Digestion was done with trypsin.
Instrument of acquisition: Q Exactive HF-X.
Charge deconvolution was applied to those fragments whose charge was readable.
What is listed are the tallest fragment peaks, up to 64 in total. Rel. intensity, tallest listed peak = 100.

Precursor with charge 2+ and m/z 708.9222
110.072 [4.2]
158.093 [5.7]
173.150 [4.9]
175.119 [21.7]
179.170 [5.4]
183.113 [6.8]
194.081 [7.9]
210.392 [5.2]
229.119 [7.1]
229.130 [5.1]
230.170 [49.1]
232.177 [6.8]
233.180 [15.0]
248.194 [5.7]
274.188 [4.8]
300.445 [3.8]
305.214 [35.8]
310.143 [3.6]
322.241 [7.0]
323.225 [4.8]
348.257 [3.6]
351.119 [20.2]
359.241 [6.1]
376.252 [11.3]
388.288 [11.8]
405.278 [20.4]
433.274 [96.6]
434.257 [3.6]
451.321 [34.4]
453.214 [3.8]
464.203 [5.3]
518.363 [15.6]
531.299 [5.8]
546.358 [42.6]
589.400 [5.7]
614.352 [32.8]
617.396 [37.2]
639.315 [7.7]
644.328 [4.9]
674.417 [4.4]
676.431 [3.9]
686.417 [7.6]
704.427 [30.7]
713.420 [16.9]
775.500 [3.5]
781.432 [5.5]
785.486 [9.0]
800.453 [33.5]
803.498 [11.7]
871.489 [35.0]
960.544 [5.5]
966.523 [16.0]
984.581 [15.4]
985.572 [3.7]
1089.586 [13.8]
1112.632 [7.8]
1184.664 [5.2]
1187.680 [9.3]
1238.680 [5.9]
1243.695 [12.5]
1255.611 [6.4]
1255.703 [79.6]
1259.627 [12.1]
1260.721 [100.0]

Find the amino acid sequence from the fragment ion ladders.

Precursor record: m/z 708.9222 | charge 2+ | neutral mass 1415.830 Da.

y-ion ladder, read starting at the C-terminus, from H2O plus a proton (19.018):
y1 451.321: +432.303 = K(+304.21)
y2 614.352: +163.031 = M(+31.99)
y3 713.420: +99.068 = V
y4 800.453: +87.033 = S
y5 871.489: +71.036 = A
y6 984.581: +113.092 = L/I
Step from the last y ion to MH+: 432.26 = Q with the terminal +304.21

b ladder, starting at 1.007 for a proton, read from the N-terminus:
b1 433.274: +432.267 = Q with the terminal +304.21
b2 546.358: +113.084 = L/I
b3 617.396: +71.038 = A
b4 704.427: +87.031 = S
b5 803.498: +99.071 = V
b6 966.523: +163.025 = M(+31.99)
MH+ less water exceeds the last b ion by 432.30, corresponding to K(+304.21)

Result: [TMTpro]-QIASVM[Dioxidation]K[TMTpro], 1415.830 Da (calculated). The mass differences alone cannot distinguish L from I.

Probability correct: 90%
Annotation:
305.21 → whole tag
405.28 → a1
433.27 → b1
451.32 → y1
518.36 → a2
546.36 → b2
589.40 → a3
614.35 → y2
617.40 → b3
676.43 → a4
686.42 → b4-H2O
704.43 → b4
713.42 → y3
775.50 → a5
785.49 → b5-H2O
800.45 → y4
803.50 → b5
871.49 → y5
966.52 → b6
984.58 → y6